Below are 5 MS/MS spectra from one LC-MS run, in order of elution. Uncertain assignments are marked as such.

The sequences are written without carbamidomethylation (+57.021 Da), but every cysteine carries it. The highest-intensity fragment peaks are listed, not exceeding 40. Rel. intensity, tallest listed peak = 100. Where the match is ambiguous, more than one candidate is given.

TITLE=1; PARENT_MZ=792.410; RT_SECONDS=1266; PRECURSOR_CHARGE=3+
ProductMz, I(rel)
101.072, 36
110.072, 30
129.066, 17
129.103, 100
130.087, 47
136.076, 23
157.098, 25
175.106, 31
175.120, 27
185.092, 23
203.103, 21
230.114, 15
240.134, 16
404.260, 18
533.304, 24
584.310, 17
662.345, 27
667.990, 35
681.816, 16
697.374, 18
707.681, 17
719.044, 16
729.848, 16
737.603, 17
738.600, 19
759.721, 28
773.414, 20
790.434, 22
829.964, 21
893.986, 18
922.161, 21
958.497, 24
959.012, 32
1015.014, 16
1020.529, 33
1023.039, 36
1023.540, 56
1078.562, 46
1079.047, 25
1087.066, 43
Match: TTQEEQLRQQITEKEEKTR [near certain]
Precursor neutral mass: 2374.208 Da
Fragment assignments: 175.120 (y1), 404.260 (y3), 533.304 (y4), 662.345 (y5), 790.434 (y6), 1020.529 (y8), 773.414 (y12 2+), 829.964 (y13 2+), 893.986 (y14 2+), 958.497 (y15 2+), 1023.039 (y16 2+), 1087.066 (y17 2+), 203.103 (b2), 1078.562 (y17-NH3 2+), 185.092 (b2-H2O), 175.106 (a2), 101.072 (immonium Q), 1023.540 (y16 2+ isotope)

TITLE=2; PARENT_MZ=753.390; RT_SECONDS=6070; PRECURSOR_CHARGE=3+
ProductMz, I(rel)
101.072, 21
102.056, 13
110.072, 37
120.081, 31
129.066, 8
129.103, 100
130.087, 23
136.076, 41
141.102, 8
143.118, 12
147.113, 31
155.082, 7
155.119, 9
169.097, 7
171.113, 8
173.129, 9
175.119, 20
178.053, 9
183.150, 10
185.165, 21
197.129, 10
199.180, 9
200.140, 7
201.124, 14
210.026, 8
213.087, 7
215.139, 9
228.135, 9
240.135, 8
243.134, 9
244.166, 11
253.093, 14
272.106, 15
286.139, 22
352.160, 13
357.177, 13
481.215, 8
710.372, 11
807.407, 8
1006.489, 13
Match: DGIAVDHVVGLNTEKYAETVK [very likely]
Precursor neutral mass: 2257.148 Da
Fragment assignments: 147.113 (y1), 710.372 (y6), 286.139 (b3), 357.177 (b4), 807.407 (b8), 129.103 (y1-H2O), 130.087 (y1-NH3), 352.160 (int. VDH), 102.056 (immonium E), 110.072 (immonium H), 136.076 (immonium Y)

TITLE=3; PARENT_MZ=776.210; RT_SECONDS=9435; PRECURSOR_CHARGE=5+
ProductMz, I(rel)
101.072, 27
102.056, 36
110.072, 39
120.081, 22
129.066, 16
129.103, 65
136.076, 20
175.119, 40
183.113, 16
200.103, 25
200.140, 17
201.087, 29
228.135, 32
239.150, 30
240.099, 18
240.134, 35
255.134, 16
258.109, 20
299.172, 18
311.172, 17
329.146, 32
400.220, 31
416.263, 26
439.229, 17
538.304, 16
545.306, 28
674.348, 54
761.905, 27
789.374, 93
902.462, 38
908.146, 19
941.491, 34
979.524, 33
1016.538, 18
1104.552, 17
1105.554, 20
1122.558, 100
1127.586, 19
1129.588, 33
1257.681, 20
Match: QKAQVEQELTTLRLQLEETDHQKNLLDEELQR at M+1 [very likely]
Precursor neutral mass: 3876.014 Da (M+1 peak)
Fragment assignments: 175.119 (y1), 416.263 (y3), 545.306 (y4), 674.348 (y5), 789.374 (y6), 902.462 (y7), 1129.588 (y9), 1257.681 (y10), 761.905 (y12 2+), 941.491 (y23 3+), 239.150 (b2-H2O), 240.134 (b2-NH3), 311.172 (b3-NH3), 439.229 (b4-NH3), 538.304 (b5-NH3), 101.072 (a1), 200.103 (int. AQ), 200.140 (int. KA), 228.135 (int. QV), 240.099 (int. EQ-H2O), 258.109 (int. EQ), 299.172 (int. AQV), 102.056 (immonium E), 110.072 (immonium H)

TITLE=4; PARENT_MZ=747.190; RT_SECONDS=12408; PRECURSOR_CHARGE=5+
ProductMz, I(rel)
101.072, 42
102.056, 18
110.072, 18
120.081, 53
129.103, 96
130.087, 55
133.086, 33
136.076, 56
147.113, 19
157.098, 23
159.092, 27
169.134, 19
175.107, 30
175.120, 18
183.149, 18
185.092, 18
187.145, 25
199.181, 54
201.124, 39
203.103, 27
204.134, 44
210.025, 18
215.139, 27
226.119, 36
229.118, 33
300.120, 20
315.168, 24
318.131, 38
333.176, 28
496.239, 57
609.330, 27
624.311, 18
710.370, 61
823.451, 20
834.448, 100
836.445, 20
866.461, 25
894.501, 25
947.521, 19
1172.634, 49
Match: TTDLLTDWEKTKPVTGN[+0.9840]LRPEEALQALTIYEGK [toss-up] / TTDLLTDWEKTKPVTGNLRPEEALQ[+0.9840]ALTIYEGK [long shot] / TTDLLTDWEKTKPVTGNLRPEEALQALTIYEGK at M+1 [long shot]
Precursor neutral mass: 3730.914 Da
Fragment assignments (first sequence): 147.113 (y1), 204.134 (y2), 333.176 (y3), 496.239 (y4), 609.330 (y5), 710.370 (y6), 823.451 (y7), 894.501 (y8), 203.103 (b2), 318.131 (b3), 129.103 (y1-H2O), 130.087 (y1-NH3), 315.168 (y3-H2O), 185.092 (b2-H2O), 300.120 (b3-H2O), 175.107 (a2), 187.145 (int. LT-CO), 201.124 (int. VT), 215.139 (int. LT), 229.118 (int. DL), 101.072 (immonium Q), 102.056 (immonium E), 136.076 (immonium Y), 159.092 (immonium W)

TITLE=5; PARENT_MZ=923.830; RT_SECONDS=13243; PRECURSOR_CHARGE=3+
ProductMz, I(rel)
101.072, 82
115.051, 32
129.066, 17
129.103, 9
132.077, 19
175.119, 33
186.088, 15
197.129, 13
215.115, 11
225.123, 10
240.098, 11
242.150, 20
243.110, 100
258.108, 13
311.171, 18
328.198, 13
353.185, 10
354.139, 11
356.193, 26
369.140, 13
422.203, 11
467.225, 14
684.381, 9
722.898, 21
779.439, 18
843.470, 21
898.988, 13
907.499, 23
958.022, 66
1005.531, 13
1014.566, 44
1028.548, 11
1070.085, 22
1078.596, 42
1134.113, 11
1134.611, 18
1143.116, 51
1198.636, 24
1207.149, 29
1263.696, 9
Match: GGQLQEQLTQQLSQALSSAVAGRLER at M+1 [very likely]
Precursor neutral mass: 2768.468 Da (M+1 peak)
Fragment assignments: 175.119 (y1), 722.898 (y14 2+), 779.439 (y15 2+), 843.470 (y16 2+), 907.499 (y17 2+), 958.022 (y18 2+), 1014.566 (y19 2+), 1078.596 (y20 2+), 1143.116 (y21 2+), 1207.149 (y22 2+), 1263.696 (y23 2+), 115.051 (b2), 243.110 (b3), 356.193 (b4), 684.381 (y6-NH3), 1028.548 (y10-NH3), 898.988 (y17-NH3 2+), 1070.085 (y20-NH3 2+), 1134.113 (y21-H2O 2+), 1134.611 (y21-NH3 2+), 1198.636 (y22-NH3 2+), 467.225 (b5-NH3), 215.115 (a3), 328.198 (a4), 129.066 (int. AG), 186.088 (int. GQ), 240.098 (int. QE-H2O), 242.150 (int. QL), 258.108 (int. QE), 101.072 (immonium Q)

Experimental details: The material is from Homo sapiens. Proteolytic enzyme: trypsin. The method of fragmentation was HCD.